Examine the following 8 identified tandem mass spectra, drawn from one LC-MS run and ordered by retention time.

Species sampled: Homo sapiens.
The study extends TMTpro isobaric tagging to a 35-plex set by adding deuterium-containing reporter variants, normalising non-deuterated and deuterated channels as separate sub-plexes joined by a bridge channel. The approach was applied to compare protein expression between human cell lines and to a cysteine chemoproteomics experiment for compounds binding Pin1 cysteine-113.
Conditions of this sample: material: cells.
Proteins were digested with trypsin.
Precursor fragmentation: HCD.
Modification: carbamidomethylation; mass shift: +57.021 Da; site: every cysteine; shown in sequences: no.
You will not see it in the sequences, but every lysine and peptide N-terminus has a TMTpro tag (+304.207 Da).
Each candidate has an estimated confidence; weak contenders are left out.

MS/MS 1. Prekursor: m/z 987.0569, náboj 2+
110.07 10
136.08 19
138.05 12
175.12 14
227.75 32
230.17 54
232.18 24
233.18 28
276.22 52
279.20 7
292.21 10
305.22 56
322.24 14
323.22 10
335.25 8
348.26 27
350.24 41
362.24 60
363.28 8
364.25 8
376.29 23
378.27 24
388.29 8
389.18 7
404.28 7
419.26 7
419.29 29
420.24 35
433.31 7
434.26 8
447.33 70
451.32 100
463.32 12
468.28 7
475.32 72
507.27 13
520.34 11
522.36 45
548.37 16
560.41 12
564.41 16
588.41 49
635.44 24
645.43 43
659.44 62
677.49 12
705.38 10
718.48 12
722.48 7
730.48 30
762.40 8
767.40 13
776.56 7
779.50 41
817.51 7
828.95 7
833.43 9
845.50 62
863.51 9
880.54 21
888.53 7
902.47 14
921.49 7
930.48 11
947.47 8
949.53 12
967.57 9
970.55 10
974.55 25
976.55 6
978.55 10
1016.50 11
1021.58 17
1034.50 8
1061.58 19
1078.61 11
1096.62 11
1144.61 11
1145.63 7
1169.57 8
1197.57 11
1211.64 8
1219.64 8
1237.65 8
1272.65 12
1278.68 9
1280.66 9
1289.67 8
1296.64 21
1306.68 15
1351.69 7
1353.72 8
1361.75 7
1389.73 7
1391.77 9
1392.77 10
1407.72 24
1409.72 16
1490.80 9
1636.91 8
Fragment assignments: 451.32 y1 +K, 564.41 y2 +I, 677.49 y3 +I, 776.56 y4 +V, 420.24 b1 +D, 507.27 b2 +S, 705.38 b4 +PT, 762.40 b5 +G, 833.43 b6 +A, 1034.50 b8 +NS, 1197.57 b9 +Y, 1296.64 b10 +V, 1409.72 b11 +I, 433.31 y1-H2O, 1016.50 b8-H2O, 1169.57 a9, 978.55 p-NH3++, 136.08 imm. Y, 305.22 whole tag
Peptide call: DSPTGANSYVIIK
Chance of being right: 0.90
Order not fixed by the main ion series: P3-T4, N7-S8

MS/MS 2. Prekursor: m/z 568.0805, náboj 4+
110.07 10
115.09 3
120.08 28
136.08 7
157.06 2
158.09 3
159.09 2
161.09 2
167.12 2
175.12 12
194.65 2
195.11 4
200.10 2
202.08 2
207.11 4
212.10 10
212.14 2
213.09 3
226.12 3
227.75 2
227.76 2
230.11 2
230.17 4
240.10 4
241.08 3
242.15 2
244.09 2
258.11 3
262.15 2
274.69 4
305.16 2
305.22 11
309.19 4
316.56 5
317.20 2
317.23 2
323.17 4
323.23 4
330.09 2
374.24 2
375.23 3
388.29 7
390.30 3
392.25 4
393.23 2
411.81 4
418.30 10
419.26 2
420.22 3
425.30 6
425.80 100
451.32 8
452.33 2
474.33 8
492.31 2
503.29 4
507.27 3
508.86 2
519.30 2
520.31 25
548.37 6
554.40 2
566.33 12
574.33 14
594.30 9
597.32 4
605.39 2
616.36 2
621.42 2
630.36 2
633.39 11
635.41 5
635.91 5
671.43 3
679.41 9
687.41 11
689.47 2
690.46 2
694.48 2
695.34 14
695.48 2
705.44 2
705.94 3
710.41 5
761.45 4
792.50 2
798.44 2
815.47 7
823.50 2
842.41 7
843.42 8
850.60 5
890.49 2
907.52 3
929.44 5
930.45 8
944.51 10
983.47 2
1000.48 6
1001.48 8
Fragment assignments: 175.12 y1 +R, 393.23 y3 +AF, 507.27 y4 +N, 594.30 y5 +S, 695.34 y6 +T, 842.41 y7 +F, 929.44 y8 +S, 1000.48 y9 +A, 418.30 b1 +L, 850.60 b2 +K, 425.80 b2++, 474.33 b3++ +P, 635.41 b6++ +PPQ, 158.09 y1-NH3, 305.16 y2-NH3, 983.47 y9-NH3, 705.44 b8-H2O++, 705.94 b8-NH3++, 390.30 a1, 323.17 internal PPQ, 420.22 internal PPPQ, 120.08 imm. F, 305.22 whole tag, 635.91 b6++ isotope
Peptide call: LKPPPQASFTSNAFR
Chance of being right: 0.99
Order not fixed by the main ion series: P4-Q6, A13-F14

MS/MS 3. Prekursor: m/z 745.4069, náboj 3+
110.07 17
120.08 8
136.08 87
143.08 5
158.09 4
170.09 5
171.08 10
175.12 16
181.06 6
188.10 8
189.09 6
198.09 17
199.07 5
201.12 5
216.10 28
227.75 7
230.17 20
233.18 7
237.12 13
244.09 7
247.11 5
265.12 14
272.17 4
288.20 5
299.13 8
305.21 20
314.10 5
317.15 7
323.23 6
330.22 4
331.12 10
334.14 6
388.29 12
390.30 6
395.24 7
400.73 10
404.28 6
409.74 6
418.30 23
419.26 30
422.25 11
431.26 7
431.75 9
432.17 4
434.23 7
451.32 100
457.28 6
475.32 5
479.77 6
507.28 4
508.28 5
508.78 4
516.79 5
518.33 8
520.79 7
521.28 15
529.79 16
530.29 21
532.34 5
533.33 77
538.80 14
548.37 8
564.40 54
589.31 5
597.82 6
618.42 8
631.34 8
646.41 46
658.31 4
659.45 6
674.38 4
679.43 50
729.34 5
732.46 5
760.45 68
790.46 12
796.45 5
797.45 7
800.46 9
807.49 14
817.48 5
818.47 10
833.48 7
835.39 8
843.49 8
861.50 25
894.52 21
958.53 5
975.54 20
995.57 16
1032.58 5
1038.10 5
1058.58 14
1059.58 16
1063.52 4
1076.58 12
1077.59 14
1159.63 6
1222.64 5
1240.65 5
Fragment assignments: 451.32 y1 +K, 564.40 y2 +L, 679.43 y3 +D, 807.49 y4 +Q, 894.52 y5 +S, 995.57 y6 +T, 418.30 b1 +L, 533.33 b2 +D, 646.41 b3 +I, 760.45 b4 +N, 861.50 b5 +T, 975.54 b6 +N, 1076.58 b7 +T, 790.46 y4-NH3, 395.24 y4-H2O++, 843.49 b5-H2O, 958.53 b6-NH3, 1058.58 b7-H2O, 1222.64 b8-NH3, 390.30 a1, 618.42 a3, 732.46 a4, 171.08 internal TS-H2O, 188.10 internal NT-CO, 189.09 internal TS, 198.09 internal NT-H2O, 216.10 internal NT, 237.12 internal TY-CO, 244.09 internal QD, 247.11 internal TY-H2O, 265.12 internal TY, 299.13 internal TNT-H2O, 317.15 internal TNT, 331.12 internal SQD, 432.17 internal TSQD, 136.08 imm. Y, 305.21 whole tag, 1059.58 b7-H2O isotope, 1077.59 b7 isotope
Peptide call: LDINTNTYTSQDLK
Chance of being right: 0.99
Order not fixed by the main ion series: none

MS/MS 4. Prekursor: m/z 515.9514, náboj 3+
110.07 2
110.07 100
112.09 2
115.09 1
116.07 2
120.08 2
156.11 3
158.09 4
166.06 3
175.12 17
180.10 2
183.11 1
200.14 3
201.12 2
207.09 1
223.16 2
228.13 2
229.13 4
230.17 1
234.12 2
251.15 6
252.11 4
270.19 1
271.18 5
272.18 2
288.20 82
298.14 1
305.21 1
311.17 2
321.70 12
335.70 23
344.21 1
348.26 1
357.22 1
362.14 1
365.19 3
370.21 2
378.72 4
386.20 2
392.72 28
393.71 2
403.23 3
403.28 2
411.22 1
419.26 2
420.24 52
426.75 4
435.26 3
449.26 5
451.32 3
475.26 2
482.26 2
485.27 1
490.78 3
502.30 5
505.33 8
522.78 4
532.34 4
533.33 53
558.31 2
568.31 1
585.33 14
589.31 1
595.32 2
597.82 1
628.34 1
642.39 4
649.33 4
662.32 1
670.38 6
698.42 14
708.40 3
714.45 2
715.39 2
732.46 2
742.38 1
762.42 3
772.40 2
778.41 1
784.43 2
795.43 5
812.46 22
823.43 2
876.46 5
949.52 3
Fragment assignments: 175.12 y1 +R, 288.20 y2 +L, 403.23 y3 +D, 502.30 y4 +V, 649.33 y5 +M[Oxidation], 762.42 y6 +L, 876.46 y7 +N, 420.24 b1 +D, 533.33 b2 +L, 670.38 b3 +H, 335.70 b3++, 784.43 b4 +N, 392.72 b4++, 449.26 b5++ +L, 522.78 b6++ +M[Oxidation], 158.09 y1-NH3, 270.19 y2-H2O, 271.18 y2-NH3, 386.20 y3-NH3, 485.27 y4-NH3, 585.33 y5-CH4SO, 698.42 y6-CH4SO, 812.46 y7-CH4SO, 949.52 y8-CH4SO, 505.33 a2, 642.39 a3, 200.14 internal NL-CO, 223.16 internal LH-CO, 228.13 internal NL, 251.15 internal LH, 252.11 internal HN, 362.14 internal M[Oxidation]VD, 365.19 internal LHN, 110.07 imm. H, 112.09 imm. R-NH3, 305.21 whole tag
Peptide call: DLHNLM[Oxidation]VDLR
Chance of being right: 0.99
Order not fixed by the main ion series: none

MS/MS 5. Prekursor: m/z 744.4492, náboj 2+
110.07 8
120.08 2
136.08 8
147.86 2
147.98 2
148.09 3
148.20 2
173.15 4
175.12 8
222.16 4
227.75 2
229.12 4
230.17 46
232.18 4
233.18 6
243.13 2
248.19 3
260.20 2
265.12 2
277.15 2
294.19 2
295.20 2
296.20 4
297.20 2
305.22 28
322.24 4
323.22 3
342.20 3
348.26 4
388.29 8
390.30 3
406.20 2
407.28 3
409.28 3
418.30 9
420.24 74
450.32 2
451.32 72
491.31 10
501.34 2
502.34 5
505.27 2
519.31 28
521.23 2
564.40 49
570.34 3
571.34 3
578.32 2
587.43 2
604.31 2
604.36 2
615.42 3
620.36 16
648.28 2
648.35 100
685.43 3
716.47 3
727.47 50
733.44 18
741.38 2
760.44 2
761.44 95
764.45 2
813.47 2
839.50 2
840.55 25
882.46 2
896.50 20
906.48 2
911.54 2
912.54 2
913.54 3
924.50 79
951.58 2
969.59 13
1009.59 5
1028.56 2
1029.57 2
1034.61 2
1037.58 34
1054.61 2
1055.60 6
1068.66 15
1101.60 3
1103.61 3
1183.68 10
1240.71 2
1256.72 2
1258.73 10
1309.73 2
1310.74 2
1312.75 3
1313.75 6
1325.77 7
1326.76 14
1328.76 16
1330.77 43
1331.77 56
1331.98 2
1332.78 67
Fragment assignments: 451.32 y1 +K, 564.40 y2 +L, 727.47 y3 +Y, 840.55 y4 +L, 969.59 y5 +E, 1068.66 y6 +V, 420.24 b1 +D, 519.31 b2 +V, 648.35 b3 +E, 761.44 b4 +L, 924.50 b5 +Y, 1037.58 b6 +L, 951.58 y5-H2O, 906.48 b5-H2O, 491.31 a2, 620.36 a3, 733.44 a4, 896.50 a5, 1009.59 a6, 229.12 internal VE, 243.13 internal EL, 277.15 internal LY, 342.20 internal VEL, 406.20 internal ELY, 505.27 internal VELY, 136.08 imm. Y, 305.22 whole tag
Peptide call: DVELYLK
Chance of being right: 0.99
Order not fixed by the main ion series: none

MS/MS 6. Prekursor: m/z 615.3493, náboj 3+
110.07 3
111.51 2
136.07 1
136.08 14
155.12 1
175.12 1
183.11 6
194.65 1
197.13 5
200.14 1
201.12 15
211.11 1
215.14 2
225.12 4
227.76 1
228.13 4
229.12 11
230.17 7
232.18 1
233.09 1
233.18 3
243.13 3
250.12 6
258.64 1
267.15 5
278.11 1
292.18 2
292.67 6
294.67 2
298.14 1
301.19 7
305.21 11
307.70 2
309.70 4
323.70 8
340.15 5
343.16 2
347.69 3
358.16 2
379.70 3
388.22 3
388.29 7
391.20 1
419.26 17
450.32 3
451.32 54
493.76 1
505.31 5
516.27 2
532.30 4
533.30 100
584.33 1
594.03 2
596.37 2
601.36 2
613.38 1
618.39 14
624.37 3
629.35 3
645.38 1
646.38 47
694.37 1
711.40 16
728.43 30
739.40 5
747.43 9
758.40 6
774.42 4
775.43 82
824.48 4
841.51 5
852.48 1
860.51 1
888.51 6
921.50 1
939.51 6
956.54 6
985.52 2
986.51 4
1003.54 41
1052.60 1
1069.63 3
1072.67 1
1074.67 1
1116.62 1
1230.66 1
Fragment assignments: 451.32 y1 +K, 307.70 y2++ +Y, 728.43 y3 +N, 841.51 y4 +L, 956.54 y5 +D, 419.26 b1 +N, 533.30 b2 +N, 646.38 b3 +L, 775.43 b4 +E, 888.51 b5 +I, 1003.54 b6 +D, 1116.62 b7 +L, 1230.66 b8 +N, 596.37 y2-H2O, 711.40 y3-NH3, 824.48 y4-NH3, 939.51 y5-NH3, 1052.60 y6-NH3, 516.27 b2-NH3, 629.35 b3-NH3, 758.40 b4-NH3, 985.52 b6-H2O, 986.51 b6-NH3, 505.31 a2, 618.39 a3, 747.43 a4, 860.51 a5, 200.14 internal NL-CO, 201.12 internal ID-CO, 215.14 internal LE-CO, 225.12 internal LE-H2O, 228.13 internal NL, 229.12 internal ID, 243.13 internal LE, 250.12 internal NY-CO, 278.11 internal NY, 340.15 internal EID-H2O, 343.16 internal DLN, 358.16 internal EID, 391.20 internal LNY, 136.08 imm. Y, 305.21 whole tag
Peptide call: NNLEIDLNYK
Chance of being right: 0.99
Order not fixed by the main ion series: none

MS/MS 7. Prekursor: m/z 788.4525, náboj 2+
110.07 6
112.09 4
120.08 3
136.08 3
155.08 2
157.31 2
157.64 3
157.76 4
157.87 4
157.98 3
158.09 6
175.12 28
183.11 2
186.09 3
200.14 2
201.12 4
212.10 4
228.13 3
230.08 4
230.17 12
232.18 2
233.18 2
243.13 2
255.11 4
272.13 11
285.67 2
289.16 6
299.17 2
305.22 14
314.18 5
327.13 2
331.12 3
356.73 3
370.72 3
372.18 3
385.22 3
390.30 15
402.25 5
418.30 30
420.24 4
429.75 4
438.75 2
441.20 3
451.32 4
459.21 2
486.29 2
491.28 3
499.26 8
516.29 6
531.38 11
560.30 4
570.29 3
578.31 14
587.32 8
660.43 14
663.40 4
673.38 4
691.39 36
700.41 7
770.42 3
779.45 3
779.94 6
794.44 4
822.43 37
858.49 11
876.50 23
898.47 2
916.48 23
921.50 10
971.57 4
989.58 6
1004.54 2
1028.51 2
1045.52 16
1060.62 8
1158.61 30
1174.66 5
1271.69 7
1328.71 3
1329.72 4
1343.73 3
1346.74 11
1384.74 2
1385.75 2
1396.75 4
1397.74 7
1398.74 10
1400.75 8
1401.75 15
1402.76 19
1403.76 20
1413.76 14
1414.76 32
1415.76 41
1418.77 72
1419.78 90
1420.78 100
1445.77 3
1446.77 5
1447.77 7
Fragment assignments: 175.12 y1 +R, 289.16 y2 +N, 402.25 y3 +L, 516.29 y4 +N, 587.32 y5 +A, 700.41 y6 +I, 916.48 y8 +ES, 1045.52 y9 +E, 1158.61 y10 +L, 418.30 b1 +L, 531.38 b2 +L, 660.43 b3 +E, 876.50 b5 +ES, 989.58 b6 +I, 1060.62 b7 +A, 1174.66 b8 +N, 158.09 y1-NH3, 272.13 y2-NH3, 385.22 y3-NH3, 499.26 y4-NH3, 570.29 y5-NH3, 770.42 y7-NH3, 898.47 y8-H2O, 1028.51 y9-NH3, 858.49 b5-H2O, 971.57 b6-H2O, 390.30 a1, 779.45 p-H2O++, 779.94 p-NH3++, 299.17 internal IAN, 372.18 internal LEE, 459.21 internal LEES, 112.09 imm. R-NH3, 305.22 whole tag
Peptide call: LLEESIANLNR
Chance of being right: 0.99
Order not fixed by the main ion series: E4-S5

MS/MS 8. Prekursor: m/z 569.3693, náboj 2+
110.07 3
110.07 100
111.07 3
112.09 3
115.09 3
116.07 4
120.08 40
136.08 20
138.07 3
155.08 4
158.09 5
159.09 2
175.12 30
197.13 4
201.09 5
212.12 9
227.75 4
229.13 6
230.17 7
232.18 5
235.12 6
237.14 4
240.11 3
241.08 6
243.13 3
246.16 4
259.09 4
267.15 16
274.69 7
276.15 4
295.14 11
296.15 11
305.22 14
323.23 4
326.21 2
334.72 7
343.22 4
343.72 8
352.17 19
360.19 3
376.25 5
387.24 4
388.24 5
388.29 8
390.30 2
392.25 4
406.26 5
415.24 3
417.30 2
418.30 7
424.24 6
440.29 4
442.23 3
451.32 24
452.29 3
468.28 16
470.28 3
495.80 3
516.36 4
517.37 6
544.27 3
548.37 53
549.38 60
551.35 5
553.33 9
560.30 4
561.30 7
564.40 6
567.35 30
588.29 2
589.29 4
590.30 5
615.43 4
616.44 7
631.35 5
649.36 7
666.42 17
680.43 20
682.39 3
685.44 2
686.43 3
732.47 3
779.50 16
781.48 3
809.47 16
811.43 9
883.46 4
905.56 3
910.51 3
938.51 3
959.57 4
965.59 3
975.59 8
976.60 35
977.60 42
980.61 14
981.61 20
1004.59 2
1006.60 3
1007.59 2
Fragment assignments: 175.12 y1 +R, 246.16 y2 +A, 732.47 y6, 406.26 b1 +T, 553.33 b2 +F, 666.42 b3 +L, 779.50 b4 +L, 158.09 y1-NH3, 229.13 y2-NH3, 112.09 imm. R-NH3, 120.08 imm. F, 305.22 whole tag
Peptide call: TFLLLAR
Chance of being right: 0.90
Order not fixed by the main ion series: none